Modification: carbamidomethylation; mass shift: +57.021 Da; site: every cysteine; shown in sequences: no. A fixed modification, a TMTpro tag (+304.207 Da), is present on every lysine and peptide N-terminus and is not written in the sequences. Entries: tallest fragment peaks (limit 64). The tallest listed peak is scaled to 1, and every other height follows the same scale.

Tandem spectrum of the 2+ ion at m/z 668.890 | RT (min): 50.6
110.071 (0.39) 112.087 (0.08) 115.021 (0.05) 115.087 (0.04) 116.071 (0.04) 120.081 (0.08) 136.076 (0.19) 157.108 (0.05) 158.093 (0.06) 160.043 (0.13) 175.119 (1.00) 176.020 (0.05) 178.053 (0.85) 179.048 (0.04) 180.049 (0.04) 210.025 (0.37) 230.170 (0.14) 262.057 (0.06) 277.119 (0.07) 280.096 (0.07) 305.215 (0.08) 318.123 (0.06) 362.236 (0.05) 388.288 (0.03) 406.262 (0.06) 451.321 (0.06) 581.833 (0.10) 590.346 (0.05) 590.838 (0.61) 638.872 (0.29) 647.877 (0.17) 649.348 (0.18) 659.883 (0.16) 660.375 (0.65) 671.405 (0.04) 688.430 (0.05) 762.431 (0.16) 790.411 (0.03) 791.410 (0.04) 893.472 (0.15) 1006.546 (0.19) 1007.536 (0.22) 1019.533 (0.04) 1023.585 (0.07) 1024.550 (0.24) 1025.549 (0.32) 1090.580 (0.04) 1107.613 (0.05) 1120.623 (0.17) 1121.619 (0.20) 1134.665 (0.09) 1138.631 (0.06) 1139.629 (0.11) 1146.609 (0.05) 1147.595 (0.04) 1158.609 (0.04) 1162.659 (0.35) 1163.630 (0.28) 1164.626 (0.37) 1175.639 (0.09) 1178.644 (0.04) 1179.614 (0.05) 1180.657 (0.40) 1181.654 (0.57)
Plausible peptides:
1) GASEIMLRR (confidence 99%)
Molecular formula: C50[13C]7H102N16[15N]2O16S
Calculated mass: 1335.7617 Da
Backbone bonds with an ion: 5 of 8
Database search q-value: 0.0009
Protein: Plasma membrane calcium-transporting ATPase 4 (Atp2b4, Q6Q477)
Location: 593-601
Measured neutral mass: 1335.765 Da
Order not fixed by the main ion series: A2-E4, L7-R8
Identified fragments:
- 112.087: Imm-R-NH3
- 157.108: y1-H2O+
- 158.093: y1-NH3+
- 175.119: y1+
- 305.215: cleaved tag
- 362.236: b1+
- 581.833: b8++
- 649.348: b4+
- 659.883: precursor-H2O++
- 660.375: precursor-NH3++
- 671.405: y5-NH3+
- 688.430: y5+
- 762.431: b5+
- 893.472: b6+
- 1134.665: a8+
- 1162.659: b8+

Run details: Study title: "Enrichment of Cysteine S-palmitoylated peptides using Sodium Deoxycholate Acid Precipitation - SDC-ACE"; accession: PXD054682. Species in the dataset: Acyrthosiphon pisum and Mus musculus. Conditions of this sample: material: tissue membrane protein fraction (pooled TMT mix of six tissues); tmt channels: kidney, heart, brain, liver, brown adipose tissue, white adipose tissue (2 replicates each), tissue mixture; extract: SDC-ACE enriched de-palmitoylated peptides; method: TMTpro labelling, high pH RP fractionation, Orbitrap Exploris 480, HCD; fraction: high pH fraction 04. Enzymatic digestion was performed using trypsin. Tandem mass spectra were obtained by HCD.